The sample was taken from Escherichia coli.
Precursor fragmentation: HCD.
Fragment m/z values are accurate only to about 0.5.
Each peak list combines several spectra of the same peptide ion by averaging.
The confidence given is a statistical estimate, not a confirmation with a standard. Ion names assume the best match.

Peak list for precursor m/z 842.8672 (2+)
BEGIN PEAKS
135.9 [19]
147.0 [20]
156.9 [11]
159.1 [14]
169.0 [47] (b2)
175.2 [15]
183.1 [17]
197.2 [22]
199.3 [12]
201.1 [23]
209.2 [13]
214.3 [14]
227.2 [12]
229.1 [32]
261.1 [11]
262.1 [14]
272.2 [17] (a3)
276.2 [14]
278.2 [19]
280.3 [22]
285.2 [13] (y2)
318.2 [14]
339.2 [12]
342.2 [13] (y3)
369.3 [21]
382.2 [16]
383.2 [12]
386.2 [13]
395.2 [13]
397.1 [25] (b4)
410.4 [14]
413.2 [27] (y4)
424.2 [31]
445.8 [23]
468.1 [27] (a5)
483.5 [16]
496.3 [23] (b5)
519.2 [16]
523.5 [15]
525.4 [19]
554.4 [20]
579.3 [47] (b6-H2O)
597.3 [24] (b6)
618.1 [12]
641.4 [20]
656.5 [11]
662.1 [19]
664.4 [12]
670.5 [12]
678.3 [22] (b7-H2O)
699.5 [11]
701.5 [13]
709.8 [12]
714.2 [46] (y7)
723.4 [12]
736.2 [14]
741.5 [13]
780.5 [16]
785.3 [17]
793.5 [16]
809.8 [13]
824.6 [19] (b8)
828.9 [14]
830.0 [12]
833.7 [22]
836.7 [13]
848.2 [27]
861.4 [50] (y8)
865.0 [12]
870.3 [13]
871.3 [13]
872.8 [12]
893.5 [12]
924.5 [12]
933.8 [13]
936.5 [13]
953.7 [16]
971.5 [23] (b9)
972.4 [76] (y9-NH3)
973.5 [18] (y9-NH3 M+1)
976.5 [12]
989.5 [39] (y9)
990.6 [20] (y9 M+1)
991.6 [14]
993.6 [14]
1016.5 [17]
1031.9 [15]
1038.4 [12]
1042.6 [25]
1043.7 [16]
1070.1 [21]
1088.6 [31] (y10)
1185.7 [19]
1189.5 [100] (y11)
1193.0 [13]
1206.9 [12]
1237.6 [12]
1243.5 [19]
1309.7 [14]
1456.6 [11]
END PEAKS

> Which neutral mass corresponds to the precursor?
Mass (neutral) 1683.720 Da, computed as (m/z − 1.00728) × 2.

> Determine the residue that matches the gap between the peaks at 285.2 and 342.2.
gap=57.0; residue=glycine (G); residue mass=57.0

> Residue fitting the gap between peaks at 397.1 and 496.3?
The interval measures 99.2 and matches valine (V), residue mass 99.1.

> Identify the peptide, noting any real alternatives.
1. Q(pyro)GMPVTVQFGDEAGHE | 99%

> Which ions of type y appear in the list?
y2, y3, y4, y7, y8, y9, y10 and y11.